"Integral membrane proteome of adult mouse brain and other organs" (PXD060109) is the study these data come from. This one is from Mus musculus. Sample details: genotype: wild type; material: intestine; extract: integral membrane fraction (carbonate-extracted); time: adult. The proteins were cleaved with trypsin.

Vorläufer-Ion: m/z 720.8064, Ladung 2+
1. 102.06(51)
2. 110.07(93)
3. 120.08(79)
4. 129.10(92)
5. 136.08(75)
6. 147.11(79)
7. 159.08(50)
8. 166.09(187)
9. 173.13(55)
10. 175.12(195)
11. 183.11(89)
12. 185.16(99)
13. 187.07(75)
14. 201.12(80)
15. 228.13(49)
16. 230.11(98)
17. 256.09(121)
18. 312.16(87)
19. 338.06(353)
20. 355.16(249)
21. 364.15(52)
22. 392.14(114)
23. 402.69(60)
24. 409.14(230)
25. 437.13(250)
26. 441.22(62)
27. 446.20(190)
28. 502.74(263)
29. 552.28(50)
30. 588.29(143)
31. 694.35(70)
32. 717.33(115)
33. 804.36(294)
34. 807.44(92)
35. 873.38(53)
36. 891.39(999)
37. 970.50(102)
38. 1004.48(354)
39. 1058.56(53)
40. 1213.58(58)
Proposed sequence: DAC(+47.98)VISSEFHER, 0.90
PTMs: trioxidation on C3
Formula: C58H89N17O24S
Monoisotopic mass: 1439.5987 Da
Intensity explained: 72%
Backbone bonds with an ion: 9 of 11
Protein: Transmembrane 9 superfamily member 2 (Tm9sf2, P58021)
Position in protein: 191-202
Precursor neutral mass: 1439.598 Da
Matched peaks: 175.12 [y1], 441.22 [y3], 588.29 [y4], 717.33 [y5], 804.36 [y6], 402.69 [y6^2+], 891.39 [y7], 446.20 [y7^2+], 1004.48 [y8], 502.74 [y8^2+], 552.28 [y9^2+], 187.07 [b2], 338.06 [b3], 437.13 [b4], 873.38 [y7-18], 159.08 [a2], 409.14 [a4], 173.13 [int. IS-28], 183.11 [int. IS-18], 201.12 [int. IS], 364.15 [int. C(+47.98)VI], 102.06 [immonium E], 110.07 [immonium H], 120.08 [immonium F]